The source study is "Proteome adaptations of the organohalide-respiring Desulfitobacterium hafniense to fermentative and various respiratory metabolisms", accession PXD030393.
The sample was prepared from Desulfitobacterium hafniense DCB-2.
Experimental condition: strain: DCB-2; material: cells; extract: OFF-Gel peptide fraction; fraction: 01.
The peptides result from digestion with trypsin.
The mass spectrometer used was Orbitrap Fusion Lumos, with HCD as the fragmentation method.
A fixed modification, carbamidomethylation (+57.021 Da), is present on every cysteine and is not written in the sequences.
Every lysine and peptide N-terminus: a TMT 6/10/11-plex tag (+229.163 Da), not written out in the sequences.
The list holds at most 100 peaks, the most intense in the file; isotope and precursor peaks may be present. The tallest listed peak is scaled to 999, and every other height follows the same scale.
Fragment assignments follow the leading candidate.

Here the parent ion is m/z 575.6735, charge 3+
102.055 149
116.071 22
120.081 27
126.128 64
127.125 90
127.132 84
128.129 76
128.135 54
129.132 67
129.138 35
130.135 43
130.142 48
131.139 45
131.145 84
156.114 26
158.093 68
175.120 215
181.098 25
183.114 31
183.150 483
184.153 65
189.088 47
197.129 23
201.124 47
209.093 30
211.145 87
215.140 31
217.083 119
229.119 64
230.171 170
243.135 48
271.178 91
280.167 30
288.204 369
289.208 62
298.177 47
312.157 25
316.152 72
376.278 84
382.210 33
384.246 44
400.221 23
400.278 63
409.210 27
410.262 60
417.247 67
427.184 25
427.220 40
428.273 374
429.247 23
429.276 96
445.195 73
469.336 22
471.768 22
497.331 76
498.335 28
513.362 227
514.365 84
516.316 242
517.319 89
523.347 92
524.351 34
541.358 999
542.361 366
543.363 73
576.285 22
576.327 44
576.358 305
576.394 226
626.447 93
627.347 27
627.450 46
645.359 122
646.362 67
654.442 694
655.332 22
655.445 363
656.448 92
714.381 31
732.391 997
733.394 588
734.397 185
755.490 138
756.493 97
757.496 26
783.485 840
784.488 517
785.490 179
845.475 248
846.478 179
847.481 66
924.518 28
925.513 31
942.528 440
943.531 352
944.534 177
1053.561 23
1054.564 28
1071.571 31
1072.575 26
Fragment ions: 175.120 y1, 288.204 y2, 417.247 y3, 516.316 y4, 645.359 y5, 732.391 y6, 845.475 y7, 942.528 y8, 471.768 y8++, 1071.571 y9, 428.273 b2, 541.358 b3, 654.442 b4, 783.485 b5, 158.093 y1-NH3, 271.178 y2-NH3, 400.221 y3-NH3, 627.347 y5-H2O, 714.381 y6-H2O, 924.518 y8-H2O, 1053.561 y9-H2O, 410.262 b2-H2O, 523.347 b3-H2O, 400.278 a2, 513.362 a3, 626.447 a4, 755.490 a5, 183.114 int IS-H2O, 183.150 int PI-CO, 189.088 int SE-CO, 197.129 int TL-H2O, 201.124 int IS, 211.145 int PI, 215.140 int TL, 217.083 int SE, 229.119 int EV, 243.135 int LE, 280.167 int PIS-H2O, 298.177 int PIS, 316.152 int SEV, 427.220 int EPIS, 445.195 int SEVE, 655.332 int PISEVE, 102.055 E immonium, 230.171 intact tag, 126.128 reporter, 127.125 reporter, 127.132 reporter, 128.129 reporter, 128.135 reporter, 129.132 reporter, 129.138 reporter, 130.135 reporter, 130.142 reporter, 131.139 reporter, 131.145 reporter, 184.153 int PI-CO isotope, 289.208 y2 isotope, 429.276 b2 isotope, 514.365 a3 isotope, 517.319 y4 isotope, 524.351 b3-H2O isotope, 542.361 b3 isotope, 543.363 b3 2nd isotope, 627.450 a4 isotope, 646.362 y5 isotope, 655.445 b4 isotope, 656.448 b4 2nd isotope, 733.394 y6 isotope, 734.397 y6 2nd isotope, 756.493 a5 isotope, 757.496 a5 2nd isotope, 784.488 b5 isotope, 785.490 b5 2nd isotope, 846.478 y7 isotope, 847.481 y7 2nd isotope, 925.513 y8-H2O isotope, 943.531 y8 isotope, 944.534 y8 2nd isotope, 1054.564 y9-H2O isotope, 1072.575 y9 isotope
ID: PTLLEPISEVEIR
Certainty: 99%
Alternative assignments: none close
PTMs: only the fixed ones; Molecular formula: C75[13C]4H134N17[15N]O24; Monoisotopic mass: 1723.9923 Da; Precursor mass error: +3.7 ppm; Source protein: Elongation factor G (Dhaf_2972, B8FYS2); Organism: Desulfitobacterium hafniense; Neutral mass: 1723.999 Da